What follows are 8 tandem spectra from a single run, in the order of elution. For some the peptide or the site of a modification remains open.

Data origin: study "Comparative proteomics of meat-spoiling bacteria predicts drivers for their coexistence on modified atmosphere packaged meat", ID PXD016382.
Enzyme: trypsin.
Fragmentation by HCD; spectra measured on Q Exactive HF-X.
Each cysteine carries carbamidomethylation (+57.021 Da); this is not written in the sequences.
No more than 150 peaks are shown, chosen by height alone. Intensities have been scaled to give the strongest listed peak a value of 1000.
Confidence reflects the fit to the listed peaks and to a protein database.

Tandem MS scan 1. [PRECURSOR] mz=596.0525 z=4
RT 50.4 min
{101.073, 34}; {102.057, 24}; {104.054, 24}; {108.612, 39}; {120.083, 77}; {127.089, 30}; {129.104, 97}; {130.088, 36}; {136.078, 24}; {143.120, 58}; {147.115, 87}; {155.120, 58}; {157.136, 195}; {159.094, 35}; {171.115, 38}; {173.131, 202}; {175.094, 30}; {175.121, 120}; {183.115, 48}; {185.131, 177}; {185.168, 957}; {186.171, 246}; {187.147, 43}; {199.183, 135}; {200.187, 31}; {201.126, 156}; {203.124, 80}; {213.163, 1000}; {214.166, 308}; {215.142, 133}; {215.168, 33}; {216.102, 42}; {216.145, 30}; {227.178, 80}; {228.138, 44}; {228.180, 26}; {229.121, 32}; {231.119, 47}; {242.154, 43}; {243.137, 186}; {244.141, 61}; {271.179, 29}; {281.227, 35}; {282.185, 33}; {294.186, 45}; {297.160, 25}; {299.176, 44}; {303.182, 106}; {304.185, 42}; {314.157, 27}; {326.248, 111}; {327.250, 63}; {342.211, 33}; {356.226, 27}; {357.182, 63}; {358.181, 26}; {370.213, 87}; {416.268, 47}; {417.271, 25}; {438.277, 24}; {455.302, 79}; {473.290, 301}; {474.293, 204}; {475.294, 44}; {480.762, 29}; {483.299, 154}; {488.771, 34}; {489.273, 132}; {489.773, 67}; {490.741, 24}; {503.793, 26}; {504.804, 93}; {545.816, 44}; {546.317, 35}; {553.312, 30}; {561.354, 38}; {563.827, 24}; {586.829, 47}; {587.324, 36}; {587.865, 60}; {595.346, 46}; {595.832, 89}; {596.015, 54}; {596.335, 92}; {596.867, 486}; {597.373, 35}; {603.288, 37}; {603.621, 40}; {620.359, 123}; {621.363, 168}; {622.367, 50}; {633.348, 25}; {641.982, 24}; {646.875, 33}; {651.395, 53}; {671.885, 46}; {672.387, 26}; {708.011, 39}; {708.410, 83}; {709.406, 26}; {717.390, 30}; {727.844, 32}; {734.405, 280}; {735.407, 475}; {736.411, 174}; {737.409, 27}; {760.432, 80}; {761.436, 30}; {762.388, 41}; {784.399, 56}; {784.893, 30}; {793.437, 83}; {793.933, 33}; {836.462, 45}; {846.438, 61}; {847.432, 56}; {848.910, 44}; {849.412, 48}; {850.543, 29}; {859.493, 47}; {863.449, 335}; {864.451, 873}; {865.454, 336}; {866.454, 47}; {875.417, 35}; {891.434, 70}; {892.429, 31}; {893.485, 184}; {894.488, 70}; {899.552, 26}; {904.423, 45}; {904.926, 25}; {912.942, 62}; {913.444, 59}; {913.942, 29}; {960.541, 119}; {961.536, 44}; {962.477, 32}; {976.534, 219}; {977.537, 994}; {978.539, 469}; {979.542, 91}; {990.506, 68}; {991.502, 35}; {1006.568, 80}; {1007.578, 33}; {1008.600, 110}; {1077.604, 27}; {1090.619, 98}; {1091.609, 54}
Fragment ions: 175.12 [y1]; 727.84 [y12++]; 848.91 [y14++]; 912.94 [y15++]; 962.48 [y16++]; 641.98 [y16+++]; 242.15 [b3]; 904.42 [y15-NH3++]; 101.07 [a2]; 102.06 [E immonium]; 104.05 [M immonium]; 849.41 [y14++ 13C]; 904.93 [y15-NH3++ 13C]; 913.44 [y15++ 13C]; 913.94 [y15++ 13C2]
Proposed peptide: AGINTVQELADKSEEDM(ox)MKVR via the M+1 peak - 20%; alternatively AGINTVQELADKSEEDMM(ox)KVR via the M+1 peak - 20%

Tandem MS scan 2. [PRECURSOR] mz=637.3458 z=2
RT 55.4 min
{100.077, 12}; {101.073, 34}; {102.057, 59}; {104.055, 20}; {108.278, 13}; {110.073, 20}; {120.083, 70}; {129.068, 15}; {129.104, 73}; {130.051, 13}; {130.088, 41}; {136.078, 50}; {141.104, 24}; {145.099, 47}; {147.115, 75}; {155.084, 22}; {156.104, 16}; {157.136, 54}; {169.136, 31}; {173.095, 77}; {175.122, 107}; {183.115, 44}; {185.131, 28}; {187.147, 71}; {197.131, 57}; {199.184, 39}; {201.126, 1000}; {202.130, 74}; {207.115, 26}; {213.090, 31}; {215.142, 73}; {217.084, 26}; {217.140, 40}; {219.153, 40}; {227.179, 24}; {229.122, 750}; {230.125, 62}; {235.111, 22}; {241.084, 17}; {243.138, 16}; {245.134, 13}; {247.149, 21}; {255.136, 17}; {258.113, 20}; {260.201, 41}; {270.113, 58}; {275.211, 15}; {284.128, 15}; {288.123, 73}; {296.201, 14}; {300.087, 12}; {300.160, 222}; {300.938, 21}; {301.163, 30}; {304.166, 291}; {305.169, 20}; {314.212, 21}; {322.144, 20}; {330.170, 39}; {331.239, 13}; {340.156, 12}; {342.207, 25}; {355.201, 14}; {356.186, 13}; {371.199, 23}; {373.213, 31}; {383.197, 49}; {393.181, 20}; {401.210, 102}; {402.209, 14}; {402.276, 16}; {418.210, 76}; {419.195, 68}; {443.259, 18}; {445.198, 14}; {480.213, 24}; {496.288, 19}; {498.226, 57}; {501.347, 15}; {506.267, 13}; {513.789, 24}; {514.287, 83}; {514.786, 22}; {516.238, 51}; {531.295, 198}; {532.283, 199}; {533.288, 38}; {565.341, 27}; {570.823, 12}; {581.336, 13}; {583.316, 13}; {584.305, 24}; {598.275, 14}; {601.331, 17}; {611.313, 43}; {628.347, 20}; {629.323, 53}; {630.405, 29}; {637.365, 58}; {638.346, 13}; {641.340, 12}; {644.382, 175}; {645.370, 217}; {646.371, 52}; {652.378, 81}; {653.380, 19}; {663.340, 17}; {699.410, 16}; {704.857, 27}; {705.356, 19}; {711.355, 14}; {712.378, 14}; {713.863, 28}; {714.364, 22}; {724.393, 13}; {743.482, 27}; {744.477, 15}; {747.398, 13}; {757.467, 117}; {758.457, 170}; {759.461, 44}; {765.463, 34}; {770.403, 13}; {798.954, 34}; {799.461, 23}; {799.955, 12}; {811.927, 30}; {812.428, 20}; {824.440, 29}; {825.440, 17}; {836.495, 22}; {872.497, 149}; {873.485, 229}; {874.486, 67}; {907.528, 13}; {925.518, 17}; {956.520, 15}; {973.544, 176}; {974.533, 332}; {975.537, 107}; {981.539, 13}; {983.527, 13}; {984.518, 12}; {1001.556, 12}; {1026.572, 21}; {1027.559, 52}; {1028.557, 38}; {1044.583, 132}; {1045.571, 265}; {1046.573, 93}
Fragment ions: 175.12 [y1]; 304.17 [y2]; 419.20 [y3]; 532.28 [y4]; 645.37 [y5]; 758.46 [y6]; 873.49 [y7]; 974.53 [y8]; 1045.57 [y9]; 229.12 [b2]; 300.16 [b3]; 401.21 [b4]; 516.24 [b5]; 629.32 [b6]; 956.52 [y8-H2O]; 1027.56 [y9-H2O]; 514.29 [y9-H2O++]; 570.82 [y10-H2O++]; 383.20 [b4-H2O]; 498.23 [b5-H2O]; 611.31 [b6-H2O]; 724.39 [b7-H2O]; 201.13 [a2]; 373.21 [a4]; 601.33 [a6]; 628.35 [precursor-H2O++]; 145.10 [int. AT-CO]; 155.08 [int. AT-H2O]; 157.14 [int. LA-CO]; 173.10 [int. AT]; 185.13 [int. LA]; 199.18 [int. LI-CO]; 217.08 [int. TD]; 227.18 [int. LI]; 270.11 [int. ATD-H2O]; 288.12 [int. ATD]; 330.17 [int. TDL]; 342.21 [int. DLI]; 443.26 [int. TDLI]; 102.06 [E immonium]; 202.13 [a2 13C]; 230.13 [b2 13C]; 301.16 [b3 13C]; 305.17 [y2 13C]; 402.21 [b4 13C]; 514.79 [y9-H2O++ 13C]; 533.29 [y4 13C]; 646.37 [y5 13C]; 759.46 [y6 13C]; 874.49 [y7 13C]; 975.54 [y8 13C]; 1028.56 [y9-H2O 13C]; 1046.57 [y9 13C]
Proposed peptide: DLATDLIIN(deam)ER - 95%
Mass error: +16.4 ppm | Intensity explained: 64% | Bonds covered: 9 of 10 | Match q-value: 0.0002 | Protein match: Large ribosomal subunit protein bL17 (rplQ, A0A1D2LJE7)

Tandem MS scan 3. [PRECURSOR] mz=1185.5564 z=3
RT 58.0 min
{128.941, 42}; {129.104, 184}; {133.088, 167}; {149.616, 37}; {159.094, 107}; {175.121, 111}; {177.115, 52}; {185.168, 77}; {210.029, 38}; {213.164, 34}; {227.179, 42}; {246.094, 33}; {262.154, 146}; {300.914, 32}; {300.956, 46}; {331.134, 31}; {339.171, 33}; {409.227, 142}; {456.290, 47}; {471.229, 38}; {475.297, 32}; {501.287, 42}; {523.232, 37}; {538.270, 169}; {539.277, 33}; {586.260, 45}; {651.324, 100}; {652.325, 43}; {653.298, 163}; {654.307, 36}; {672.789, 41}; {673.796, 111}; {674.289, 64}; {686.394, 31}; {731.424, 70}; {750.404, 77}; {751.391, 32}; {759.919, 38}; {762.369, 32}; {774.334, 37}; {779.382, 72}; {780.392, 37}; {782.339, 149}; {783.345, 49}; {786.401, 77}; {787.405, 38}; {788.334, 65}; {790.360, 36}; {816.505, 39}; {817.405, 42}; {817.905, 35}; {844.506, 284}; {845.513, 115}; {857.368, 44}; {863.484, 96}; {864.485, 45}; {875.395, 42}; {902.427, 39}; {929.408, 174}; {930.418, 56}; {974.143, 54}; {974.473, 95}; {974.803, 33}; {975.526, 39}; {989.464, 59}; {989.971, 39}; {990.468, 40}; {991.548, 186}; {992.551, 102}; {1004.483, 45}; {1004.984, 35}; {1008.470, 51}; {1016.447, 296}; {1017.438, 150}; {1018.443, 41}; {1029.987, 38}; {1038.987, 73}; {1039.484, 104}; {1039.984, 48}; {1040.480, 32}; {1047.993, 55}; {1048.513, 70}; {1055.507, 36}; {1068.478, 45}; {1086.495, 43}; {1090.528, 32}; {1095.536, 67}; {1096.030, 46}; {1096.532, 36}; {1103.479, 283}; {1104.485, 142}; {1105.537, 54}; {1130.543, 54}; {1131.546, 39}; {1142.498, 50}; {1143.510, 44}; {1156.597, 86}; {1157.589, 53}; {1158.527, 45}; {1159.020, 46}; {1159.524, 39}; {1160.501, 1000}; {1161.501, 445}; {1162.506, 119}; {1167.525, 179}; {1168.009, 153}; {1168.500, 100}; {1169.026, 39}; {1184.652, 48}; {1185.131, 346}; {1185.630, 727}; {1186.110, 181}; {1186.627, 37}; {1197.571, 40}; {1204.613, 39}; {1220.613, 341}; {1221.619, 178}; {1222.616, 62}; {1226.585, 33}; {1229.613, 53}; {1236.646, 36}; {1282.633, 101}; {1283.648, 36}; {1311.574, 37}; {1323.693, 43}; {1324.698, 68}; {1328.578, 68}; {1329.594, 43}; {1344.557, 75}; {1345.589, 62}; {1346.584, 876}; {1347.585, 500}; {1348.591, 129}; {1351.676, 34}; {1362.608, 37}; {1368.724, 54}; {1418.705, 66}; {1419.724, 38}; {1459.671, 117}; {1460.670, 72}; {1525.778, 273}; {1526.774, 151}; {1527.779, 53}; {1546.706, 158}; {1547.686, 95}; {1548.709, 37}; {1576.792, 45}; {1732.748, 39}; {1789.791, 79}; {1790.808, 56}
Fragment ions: 175.12 [y1]; 262.15 [y2]; 409.23 [y3]; 538.27 [y4]; 653.30 [y5]; 782.34 [y6]; 929.41 [y7]; 1016.45 [y8]; 1103.48 [y9]; 1160.50 [y10]; 1346.58 [y11]; 673.80 [y11++]; 1459.67 [y12]; 1546.71 [y13]; 1789.79 [y16]; 1068.48 [y20++]; 1167.53 [y22++]; 213.16 [b2]; 456.29 [b4]; 750.40 [b6]; 863.48 [b7]; 991.55 [b8]; 1220.61 [b11]; 1418.71 [b13]; 1576.79 [b15]; 817.41 [b16++]; 1004.48 [b20++]; 1047.99 [b21++]; 1197.57 [b23++]; 1142.50 [y10-H2O]; 1328.58 [y11-H2O]; 1158.53 [y22-H2O++]; 686.39 [b6-CH4SO]; 902.43 [b18-H2O++]; 1038.99 [b21-H2O++]; 1039.48 [b21-NH3++]; 1095.54 [b22-H2O++]; 185.17 [a2]; 246.09 [int. GMG]; 523.23 [int. DFM(ox)L]; 159.09 [W immonium]; 539.28 [y4 13C]; 654.31 [y5 13C]; 783.35 [y6 13C]; 817.91 [b16++ 13C]; 864.49 [b7 13C]; 930.42 [y7 13C]; 992.55 [b8 13C]; 1004.98 [b20++ 13C]; 1039.98 [b21-NH3++ 13C]; 1040.48 [b21-NH3++ 13C2]; 1096.03 [b22-H2O++ 13C]; 1096.53 [b22-H2O++ 13C2]; 1104.49 [y9 13C]; 1143.51 [y10-H2O 13C]; 1159.02 [y22-H2O++ 13C]; 1159.52 [y22-H2O++ 13C2]; 1161.50 [y10 13C]; 1162.51 [y10 13C2]; 1221.62 [b11 13C]; 1222.62 [b11 13C2]; 1347.59 [y11 13C]; 1348.59 [y11 13C2]; 1460.67 [y12 13C]; 1790.81 [y16 13C]
Proposed peptide: VIKDFM(ox)LQGGDPTGTGMGGESIWGSSFEDEFSR via the M+1 peak - 99%
Intensity explained: 57% | Bonds covered: 23 of 32 | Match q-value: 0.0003 | Protein match: Peptidyl-prolyl cis-trans isomerase (BTBSAS_220004, A0A1D2LSK3)

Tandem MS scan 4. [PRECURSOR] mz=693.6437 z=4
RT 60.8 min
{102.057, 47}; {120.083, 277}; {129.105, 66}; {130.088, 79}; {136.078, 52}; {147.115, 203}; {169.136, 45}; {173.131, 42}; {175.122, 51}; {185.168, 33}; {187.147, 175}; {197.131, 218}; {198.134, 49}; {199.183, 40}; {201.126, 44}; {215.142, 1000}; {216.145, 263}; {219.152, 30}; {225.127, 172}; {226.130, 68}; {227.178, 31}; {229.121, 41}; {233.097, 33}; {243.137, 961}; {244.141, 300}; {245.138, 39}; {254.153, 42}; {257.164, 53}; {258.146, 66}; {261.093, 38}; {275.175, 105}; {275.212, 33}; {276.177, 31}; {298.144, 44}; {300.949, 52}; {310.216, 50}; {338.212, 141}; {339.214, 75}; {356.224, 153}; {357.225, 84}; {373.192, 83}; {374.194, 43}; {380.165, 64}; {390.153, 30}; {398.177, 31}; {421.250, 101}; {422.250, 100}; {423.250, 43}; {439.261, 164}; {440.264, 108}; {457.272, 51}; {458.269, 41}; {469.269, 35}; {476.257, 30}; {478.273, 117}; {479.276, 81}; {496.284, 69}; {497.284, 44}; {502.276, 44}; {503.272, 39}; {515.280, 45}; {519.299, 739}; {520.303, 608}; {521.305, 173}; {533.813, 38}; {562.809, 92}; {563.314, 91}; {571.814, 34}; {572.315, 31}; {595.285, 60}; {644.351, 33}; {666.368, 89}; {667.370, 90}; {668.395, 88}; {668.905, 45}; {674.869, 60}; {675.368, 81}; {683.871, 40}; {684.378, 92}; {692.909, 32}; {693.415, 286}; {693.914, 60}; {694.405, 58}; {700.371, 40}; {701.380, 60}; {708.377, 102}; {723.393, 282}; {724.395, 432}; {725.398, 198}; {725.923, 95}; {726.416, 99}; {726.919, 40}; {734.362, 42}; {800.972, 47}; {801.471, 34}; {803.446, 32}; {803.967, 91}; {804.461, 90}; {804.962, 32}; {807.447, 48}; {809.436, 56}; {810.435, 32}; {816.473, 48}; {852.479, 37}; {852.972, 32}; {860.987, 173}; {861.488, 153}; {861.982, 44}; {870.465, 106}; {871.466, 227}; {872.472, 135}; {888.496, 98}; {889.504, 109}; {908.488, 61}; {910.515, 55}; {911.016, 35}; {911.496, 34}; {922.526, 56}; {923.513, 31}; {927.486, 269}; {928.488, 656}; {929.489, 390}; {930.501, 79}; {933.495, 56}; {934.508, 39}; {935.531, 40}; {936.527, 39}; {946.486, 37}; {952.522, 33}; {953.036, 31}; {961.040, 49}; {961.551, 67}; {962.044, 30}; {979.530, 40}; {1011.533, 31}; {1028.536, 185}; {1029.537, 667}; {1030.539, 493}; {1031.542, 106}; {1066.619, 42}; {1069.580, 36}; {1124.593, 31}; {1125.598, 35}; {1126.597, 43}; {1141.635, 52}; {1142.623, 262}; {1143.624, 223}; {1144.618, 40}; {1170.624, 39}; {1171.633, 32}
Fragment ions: 175.12 [y1]; 816.47 [y7]; 1066.62 [y9]; 533.81 [y9++]; 668.40 [y12++]; 725.92 [y13++]; 803.97 [y15++]; 860.99 [y16++]; 910.52 [y17++]; 961.04 [y18++]; 215.14 [b2]; 476.26 [b4]; 852.48 [y16-NH3++]; 952.52 [y18-NH3++]; 197.13 [b2-H2O]; 734.36 [b7-NH3]; 933.50 [b9-H2O]; 187.15 [a2]; 120.08 [F immonium]; 198.13 [b2-H2O 13C]; 216.15 [b2 13C]; 861.49 [y16++ 13C]; 861.98 [y16++ 13C2]; 911.02 [y17++ 13C]
Proposed peptide: LTNFGAFVTVNGVDGLVHISQLANKR via the M+1 peak - 90%
Intensity explained: 18% | Bonds covered: 11 of 25 | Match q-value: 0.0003 | Protein match: 30S ribosomal protein S1 (rpfA, A0A1D2LUN4)

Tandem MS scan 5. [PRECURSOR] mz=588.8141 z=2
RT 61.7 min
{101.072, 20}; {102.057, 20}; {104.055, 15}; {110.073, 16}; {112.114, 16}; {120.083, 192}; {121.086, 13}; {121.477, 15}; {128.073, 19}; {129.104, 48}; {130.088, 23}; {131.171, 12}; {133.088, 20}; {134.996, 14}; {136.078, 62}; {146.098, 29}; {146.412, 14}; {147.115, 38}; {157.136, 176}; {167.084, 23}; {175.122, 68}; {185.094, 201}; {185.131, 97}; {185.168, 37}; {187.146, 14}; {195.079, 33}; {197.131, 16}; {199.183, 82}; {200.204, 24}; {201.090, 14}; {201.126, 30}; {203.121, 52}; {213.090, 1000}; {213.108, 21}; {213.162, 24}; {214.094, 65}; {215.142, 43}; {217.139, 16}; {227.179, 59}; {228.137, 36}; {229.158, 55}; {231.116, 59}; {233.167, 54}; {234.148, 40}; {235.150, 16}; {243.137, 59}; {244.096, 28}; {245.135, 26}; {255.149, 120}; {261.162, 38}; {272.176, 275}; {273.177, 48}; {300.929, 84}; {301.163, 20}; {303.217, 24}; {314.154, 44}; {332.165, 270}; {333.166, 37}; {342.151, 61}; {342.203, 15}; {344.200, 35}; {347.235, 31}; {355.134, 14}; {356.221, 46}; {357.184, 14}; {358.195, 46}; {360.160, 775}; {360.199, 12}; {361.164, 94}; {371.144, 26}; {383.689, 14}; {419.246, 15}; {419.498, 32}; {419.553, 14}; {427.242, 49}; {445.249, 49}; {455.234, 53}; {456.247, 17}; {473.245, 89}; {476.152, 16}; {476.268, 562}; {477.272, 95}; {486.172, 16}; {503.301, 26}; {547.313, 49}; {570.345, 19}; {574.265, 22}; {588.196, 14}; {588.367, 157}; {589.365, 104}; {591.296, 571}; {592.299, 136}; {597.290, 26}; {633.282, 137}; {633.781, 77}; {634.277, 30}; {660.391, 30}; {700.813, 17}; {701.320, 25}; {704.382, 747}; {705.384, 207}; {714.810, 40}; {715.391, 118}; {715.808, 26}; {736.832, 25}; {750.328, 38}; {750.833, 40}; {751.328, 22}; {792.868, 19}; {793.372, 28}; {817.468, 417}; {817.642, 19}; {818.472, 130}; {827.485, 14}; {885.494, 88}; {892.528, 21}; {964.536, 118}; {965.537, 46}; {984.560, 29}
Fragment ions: 175.12 [y1]; 272.18 [y2]; 419.25 [y3]; 476.27 [y4]; 591.30 [y5]; 704.38 [y6]; 817.47 [y7]; 964.54 [y8]; 213.09 [b2]; 360.16 [b3]; 473.25 [b4]; 255.15 [y2-NH3]; 574.27 [y5-NH3]; 195.08 [b2-H2O]; 342.15 [b3-H2O]; 455.23 [b4-H2O]; 128.07 [a1]; 185.09 [a2]; 332.17 [a3]; 445.25 [a4]; 199.18 [int. LL-CO]; 227.18 [int. LL]; 233.17 [int. FL-CO]; 261.16 [int. FL]; 102.06 [E immonium]; 120.08 [F immonium]; 121.09 [F immonium 13C]; 214.09 [b2 13C]; 273.18 [y2 13C]; 333.17 [a3 13C]; 361.16 [b3 13C]; 477.27 [y4 13C]; 592.30 [y5 13C]; 705.38 [y6 13C]; 818.47 [y7 13C]; 965.54 [y8 13C]
Proposed peptide: (+26)-EGFLLDGFPR - 85%
Mass error: +13.7 ppm | Intensity explained: 69% | Bonds covered: 8 of 9 | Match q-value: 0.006

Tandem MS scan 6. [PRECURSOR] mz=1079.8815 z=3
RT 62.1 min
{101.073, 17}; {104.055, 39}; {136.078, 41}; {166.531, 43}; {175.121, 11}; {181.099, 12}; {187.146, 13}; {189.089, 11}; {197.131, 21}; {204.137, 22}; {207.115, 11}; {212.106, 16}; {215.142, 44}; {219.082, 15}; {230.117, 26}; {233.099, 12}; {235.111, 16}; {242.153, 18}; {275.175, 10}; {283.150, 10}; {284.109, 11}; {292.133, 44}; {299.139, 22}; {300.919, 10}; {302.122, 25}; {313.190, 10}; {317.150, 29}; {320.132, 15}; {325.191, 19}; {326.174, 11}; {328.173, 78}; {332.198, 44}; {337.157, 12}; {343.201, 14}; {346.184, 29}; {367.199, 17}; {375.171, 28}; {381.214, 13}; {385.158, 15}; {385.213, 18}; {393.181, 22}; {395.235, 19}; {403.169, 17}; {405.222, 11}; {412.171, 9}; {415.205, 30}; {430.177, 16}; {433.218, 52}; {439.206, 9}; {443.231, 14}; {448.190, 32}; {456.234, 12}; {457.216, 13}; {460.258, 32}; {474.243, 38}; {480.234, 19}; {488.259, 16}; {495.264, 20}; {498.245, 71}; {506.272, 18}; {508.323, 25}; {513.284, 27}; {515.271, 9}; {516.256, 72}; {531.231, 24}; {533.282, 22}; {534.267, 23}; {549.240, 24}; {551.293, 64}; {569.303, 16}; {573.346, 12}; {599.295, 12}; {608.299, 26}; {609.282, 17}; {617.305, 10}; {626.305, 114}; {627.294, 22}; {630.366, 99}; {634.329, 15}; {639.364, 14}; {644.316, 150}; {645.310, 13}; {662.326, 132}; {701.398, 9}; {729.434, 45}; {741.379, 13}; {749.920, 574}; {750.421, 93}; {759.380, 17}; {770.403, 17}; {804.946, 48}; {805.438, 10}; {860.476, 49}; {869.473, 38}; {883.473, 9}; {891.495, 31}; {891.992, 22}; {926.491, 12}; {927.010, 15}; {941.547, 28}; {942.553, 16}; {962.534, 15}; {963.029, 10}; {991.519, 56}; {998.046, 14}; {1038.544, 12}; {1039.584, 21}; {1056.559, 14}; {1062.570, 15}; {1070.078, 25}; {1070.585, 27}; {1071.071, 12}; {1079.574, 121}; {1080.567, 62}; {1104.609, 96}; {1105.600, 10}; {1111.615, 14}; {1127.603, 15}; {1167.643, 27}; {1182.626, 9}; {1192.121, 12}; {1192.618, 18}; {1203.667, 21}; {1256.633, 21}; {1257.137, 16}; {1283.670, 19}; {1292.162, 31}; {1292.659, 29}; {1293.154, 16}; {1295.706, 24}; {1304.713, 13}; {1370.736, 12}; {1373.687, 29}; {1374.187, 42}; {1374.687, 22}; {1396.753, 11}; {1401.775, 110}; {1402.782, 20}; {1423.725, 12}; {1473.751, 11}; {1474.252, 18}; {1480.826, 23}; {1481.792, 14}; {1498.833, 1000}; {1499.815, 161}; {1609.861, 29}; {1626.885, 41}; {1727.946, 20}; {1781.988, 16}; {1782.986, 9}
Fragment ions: 175.12 [y1]; 1781.99 [y16]; 891.50 [y16++]; 927.01 [y17++]; 962.53 [y18++]; 998.05 [y19++]; 1070.08 [y21++]; 1127.60 [y22++]; 1192.12 [y23++]; 1256.63 [y24++]; 1292.16 [y25++]; 1373.69 [y26++]; 1473.75 [y28++]; 292.13 [b2]; 393.18 [b3]; 375.17 [b3-H2O]; 474.24 [b4-H2O]; 101.07 [Q immonium]; 136.08 [Y immonium]; 891.99 [y16++ 13C]; 963.03 [y18++ 13C]; 1070.59 [y21++ 13C]; 1192.62 [y23++ 13C]; 1257.14 [y24++ 13C]; 1292.66 [y25++ 13C]; 1293.15 [y25++ 13C2]; 1374.19 [y26++ 13C]; 1374.69 [y26++ 13C2]; 1474.25 [y28++ 13C]; 1782.99 [y16 13C]
Proposed peptide: YQTVYAEEN(deam)GSAAAPTAGLHFTNELLEAIR - 90%
Mass error: +18.5 ppm | Intensity explained: 12% | Bonds covered: 13 of 29 | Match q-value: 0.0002 | Protein match: S-adenosylmethionine:tRNA ribosyltransferase-isomerase (queA, A0A1D2KIQ1)

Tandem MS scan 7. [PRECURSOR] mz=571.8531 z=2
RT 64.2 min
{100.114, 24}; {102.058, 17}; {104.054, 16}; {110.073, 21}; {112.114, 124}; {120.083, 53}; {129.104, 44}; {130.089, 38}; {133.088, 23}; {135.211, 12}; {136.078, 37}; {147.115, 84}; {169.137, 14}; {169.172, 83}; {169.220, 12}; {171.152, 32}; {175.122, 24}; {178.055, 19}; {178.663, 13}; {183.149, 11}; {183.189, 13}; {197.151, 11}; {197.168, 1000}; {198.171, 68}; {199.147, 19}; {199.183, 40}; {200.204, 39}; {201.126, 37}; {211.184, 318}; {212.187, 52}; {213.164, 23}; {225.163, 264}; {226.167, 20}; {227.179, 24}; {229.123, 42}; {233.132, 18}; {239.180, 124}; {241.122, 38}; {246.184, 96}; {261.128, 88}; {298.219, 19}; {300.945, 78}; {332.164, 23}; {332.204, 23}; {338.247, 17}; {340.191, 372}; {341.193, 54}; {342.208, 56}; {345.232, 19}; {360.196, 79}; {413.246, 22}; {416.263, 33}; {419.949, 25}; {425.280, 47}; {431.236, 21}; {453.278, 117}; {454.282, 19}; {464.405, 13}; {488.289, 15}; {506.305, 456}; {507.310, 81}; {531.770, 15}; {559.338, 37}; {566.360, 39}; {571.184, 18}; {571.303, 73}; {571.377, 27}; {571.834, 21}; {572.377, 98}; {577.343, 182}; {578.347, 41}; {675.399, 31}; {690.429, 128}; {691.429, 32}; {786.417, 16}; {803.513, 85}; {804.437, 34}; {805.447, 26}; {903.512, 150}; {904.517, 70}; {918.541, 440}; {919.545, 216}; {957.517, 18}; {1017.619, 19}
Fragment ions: 147.12 [y1]; 246.18 [y2]; 506.31 [y4]; 577.34 [y5]; 690.43 [y6]; 803.51 [y7]; 918.54 [y8]; 1017.62 [y9]; 225.16 [b2]; 340.19 [b3]; 453.28 [b4]; 566.36 [b5]; 129.10 [y1-H2O]; 130.09 [y1-NH3]; 197.17 [a2]; 425.28 [a4]; 199.18 [int. LL-CO]; 201.13 [int. DL-CO]; 227.18 [int. LL]; 229.12 [int. DL]; 233.13 [int. PY-CO]; 261.13 [int. PY]; 298.22 [int. LLA]; 332.16 [int. APY]; 342.21 [int. DLL]; 360.20 [int. PYV]; 413.25 [int. DLLA]; 431.24 [int. APYV]; 136.08 [Y immonium]; 198.17 [a2 13C]; 226.17 [b2 13C]; 341.19 [b3 13C]; 454.28 [b4 13C]; 507.31 [y4 13C]; 578.35 [y5 13C]; 691.43 [y6 13C]; 919.55 [y8 13C]
Proposed peptide: (+26)-VVDLLAPYVK - 90%
Mass error: +14.8 ppm | Intensity explained: 69% | Bonds covered: 8 of 9 | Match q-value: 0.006 | Protein match: ATP synthase subunit beta (atpD, A0A2X0QPK8)

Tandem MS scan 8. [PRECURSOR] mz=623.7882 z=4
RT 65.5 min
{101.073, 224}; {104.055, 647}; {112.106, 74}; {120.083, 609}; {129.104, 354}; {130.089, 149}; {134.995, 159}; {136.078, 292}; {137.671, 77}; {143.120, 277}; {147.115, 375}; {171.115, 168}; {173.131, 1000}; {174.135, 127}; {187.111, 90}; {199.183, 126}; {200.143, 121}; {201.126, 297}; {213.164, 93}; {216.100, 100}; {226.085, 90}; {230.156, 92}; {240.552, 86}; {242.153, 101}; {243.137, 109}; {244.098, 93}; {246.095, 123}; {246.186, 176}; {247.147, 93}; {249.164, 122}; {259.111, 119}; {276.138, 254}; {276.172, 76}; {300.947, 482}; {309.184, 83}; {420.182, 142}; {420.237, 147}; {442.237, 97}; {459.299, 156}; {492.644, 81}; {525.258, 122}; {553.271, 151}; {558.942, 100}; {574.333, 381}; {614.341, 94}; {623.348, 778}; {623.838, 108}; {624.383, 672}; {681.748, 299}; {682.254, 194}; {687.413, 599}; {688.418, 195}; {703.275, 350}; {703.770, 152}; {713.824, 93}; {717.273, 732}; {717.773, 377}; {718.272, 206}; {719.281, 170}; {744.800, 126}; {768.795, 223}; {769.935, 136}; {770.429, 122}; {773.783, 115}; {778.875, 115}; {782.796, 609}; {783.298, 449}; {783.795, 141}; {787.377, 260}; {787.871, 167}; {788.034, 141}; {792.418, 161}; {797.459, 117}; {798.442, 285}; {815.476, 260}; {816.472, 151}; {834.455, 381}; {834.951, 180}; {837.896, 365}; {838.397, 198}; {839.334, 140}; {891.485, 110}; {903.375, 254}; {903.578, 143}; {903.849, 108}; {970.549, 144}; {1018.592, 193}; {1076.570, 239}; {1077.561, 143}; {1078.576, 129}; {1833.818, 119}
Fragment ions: 147.12 [y1]; 246.19 [y2]; 173.13 [y3++]; 459.30 [y4]; 230.16 [y4++]; 574.33 [y5]; 687.41 [y6]; 815.48 [y7]; 787.38 [y13++]; 837.90 [y14++]; 246.10 [b2]; 129.10 [y1-H2O]; 130.09 [y1-NH3]; 797.46 [y7-H2O]; 798.44 [y7-NH3]; 442.24 [int. LDNV]; 101.07 [Q immonium]; 104.06 [M immonium]; 120.08 [F immonium]; 688.42 [y6 13C]; 838.40 [y14++ 13C]
Proposed peptide: MNEETNVTFEEAMIQLDNVVK, carrying a calcium ion in place of two protons (+37.947 Da) at an undetermined site - 90%
Protein match: Exodeoxyribonuclease 7 small subunit (xseB, A0A1D2LNW5)